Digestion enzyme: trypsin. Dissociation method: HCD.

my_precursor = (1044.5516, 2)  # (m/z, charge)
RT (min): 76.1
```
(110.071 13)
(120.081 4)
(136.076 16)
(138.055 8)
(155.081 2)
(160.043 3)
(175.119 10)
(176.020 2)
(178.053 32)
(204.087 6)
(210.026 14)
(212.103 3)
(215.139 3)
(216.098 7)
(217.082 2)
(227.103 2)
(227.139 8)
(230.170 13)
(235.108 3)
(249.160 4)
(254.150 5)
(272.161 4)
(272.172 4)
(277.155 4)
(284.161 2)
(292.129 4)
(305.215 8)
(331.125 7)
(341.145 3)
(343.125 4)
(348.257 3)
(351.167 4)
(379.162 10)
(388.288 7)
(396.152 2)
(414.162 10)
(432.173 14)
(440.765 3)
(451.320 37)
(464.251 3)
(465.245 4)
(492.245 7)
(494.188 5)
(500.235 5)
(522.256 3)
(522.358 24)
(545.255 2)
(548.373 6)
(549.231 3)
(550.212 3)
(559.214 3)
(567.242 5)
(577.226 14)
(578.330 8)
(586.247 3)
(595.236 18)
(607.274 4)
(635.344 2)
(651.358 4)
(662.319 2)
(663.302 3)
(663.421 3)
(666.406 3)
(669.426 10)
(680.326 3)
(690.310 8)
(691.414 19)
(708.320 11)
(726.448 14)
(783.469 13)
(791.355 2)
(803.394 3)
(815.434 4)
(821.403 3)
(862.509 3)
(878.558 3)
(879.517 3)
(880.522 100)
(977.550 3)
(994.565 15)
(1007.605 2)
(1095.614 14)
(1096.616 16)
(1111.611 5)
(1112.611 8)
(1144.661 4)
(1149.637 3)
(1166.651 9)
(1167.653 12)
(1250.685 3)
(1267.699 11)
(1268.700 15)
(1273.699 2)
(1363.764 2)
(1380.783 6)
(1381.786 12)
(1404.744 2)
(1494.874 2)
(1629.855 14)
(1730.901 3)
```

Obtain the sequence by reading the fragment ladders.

Precursor at m/z 1044.5516 and 2+, hence neutral mass 2087.089 Da.

From the C-terminus, the y series, with water plus one proton (19.018) as its origin:
y1 451.320: +432.302 = K(+304.21)
y2 522.358: +71.038 = A
y3 669.426: +147.068 = F
y4 726.448: +57.022 = G
y5 783.469: +57.021 = G
y6 880.522: +97.053 = P
y7 994.565: +114.043 = N
y8 1095.614: +101.049 = T
y9 1166.651: +71.037 = A
y10 1267.699: +101.048 = T
y11 1380.783: +113.084 = L/I
The gap from the last y ion to the whole peptide (MH+) is 707.31, which corresponds to a gap that this step does not resolve

Series: b; read from: N-terminus; start: a proton (1.007):
b2 217.082: +216.075 = a gap that could be D + T, or E + S
b? 432.173: +215.091 = a gap that could be N + T, or Q + S
b? 595.236: +163.063 = Y
b? 708.320: +113.084 = L/I
b? 821.403: +113.083 = L/I

These steps get as far as <216.075><215.091>YLLTATNPGGFAK(tmtpro), leaving the gaps open. Mass does not tell L from I, so L stands for either.

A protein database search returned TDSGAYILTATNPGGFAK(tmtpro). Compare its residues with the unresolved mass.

TD weighs 216.075, for the gap of 216.075.
SGA weighs 215.091, for the gap of 215.091.
Total: 2087.086 Da calculated, 2087.089 Da from the precursor.

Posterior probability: 0.99
Peak labels:
* 120.081 = immonium F
* 136.076 = immonium Y
* 155.081 = int(PG)
* 212.103 = int(NP)
* 215.139 = int(LT)
* 216.098 = int(TN)
* 217.082 = b2
* 235.108 = int(AY)
* 249.160 = int(YI-CO)
* 277.155 = int(YI)
* 292.129 = int(GAY)
* 305.215 = cleaved tag
* 331.125 = int(DSGA)
* 343.125 = b4-H2O
* 379.162 = int(SGAY)
* 414.162 = b5-H2O
* 432.173 = b5
* 451.320 = y1
* 522.358 = y2
* 567.242 = a6
* 577.226 = b6-H2O
* 595.236 = b6
* 669.426 = y3
* 680.326 = a7
* 690.310 = b7-H2O
* 708.320 = b7
* 726.448 = y4
* 783.469 = y5
* 803.394 = b8-H2O
* 821.403 = b8
* 880.522 = y6
* 994.565 = y7
* 1095.614 = y8
* 1096.616 = y8 iso1
* 1166.651 = y9
* 1167.653 = y9 iso1
* 1267.699 = y10
* 1268.700 = y10 iso1
* 1363.764 = y11-NH3
* 1380.783 = y11